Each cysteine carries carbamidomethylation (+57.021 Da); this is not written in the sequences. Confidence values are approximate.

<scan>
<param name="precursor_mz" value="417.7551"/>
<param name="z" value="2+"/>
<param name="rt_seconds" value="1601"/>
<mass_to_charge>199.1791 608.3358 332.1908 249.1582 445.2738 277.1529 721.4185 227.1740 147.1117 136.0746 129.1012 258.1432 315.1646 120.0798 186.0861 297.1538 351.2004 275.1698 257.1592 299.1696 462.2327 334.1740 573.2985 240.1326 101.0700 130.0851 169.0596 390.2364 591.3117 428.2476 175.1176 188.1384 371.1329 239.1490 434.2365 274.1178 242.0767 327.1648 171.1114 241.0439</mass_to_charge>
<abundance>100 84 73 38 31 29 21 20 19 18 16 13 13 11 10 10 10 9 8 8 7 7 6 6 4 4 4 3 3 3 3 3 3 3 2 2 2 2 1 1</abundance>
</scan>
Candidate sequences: {"IIYIGQK": "99%"}
Mods: none; Formula: C40H67N9O10; Theoretical neutral mass: 833.5011 Da; Precursor error: -6.5 ppm; Explained intensity: 89%; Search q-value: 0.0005; Source protein: DNA mismatch repair protein MutS domain protein (Fjoh_2913, A5FFT2); Position in protein: 585-591; Organism: Flavobacterium johnsoniae; Observed mass: 833.496 Da; Order not fixed by the main ion series: none
Peak identities: 101.0700 is imm. Q, 129.1012 is y_1-H2O+, 130.0851 is y_1-NH3+, 136.0746 is imm. Y, 147.1117 is y_1+, 171.1114 is IG internal, 186.0861 is GQ internal, 199.1791 is a_2+, 227.1740 is b_2+, 249.1582 is IY-CO internal, 257.1592 is y_2-H2O+, 258.1432 is y_2-NH3+, 275.1698 is y_2+, 277.1529 is IY internal, 299.1696 is IGQ internal, 315.1646 is y_3-NH3+, 332.1908 is y_3+, 334.1740 is YIG internal, 390.2364 is b_3+, 428.2476 is y_4-NH3+, 445.2738 is y_4+, 462.2327 is YIGQ internal, 591.3117 is y_5-NH3+, 608.3358 is y_5+, 721.4185 is y_6+

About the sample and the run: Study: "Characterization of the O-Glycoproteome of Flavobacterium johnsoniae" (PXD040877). Species: Flavobacterium johnsoniae UW101. The peptides come from proteins digested with trypsin. The spectra were recorded on Orbitrap Fusion Lumos.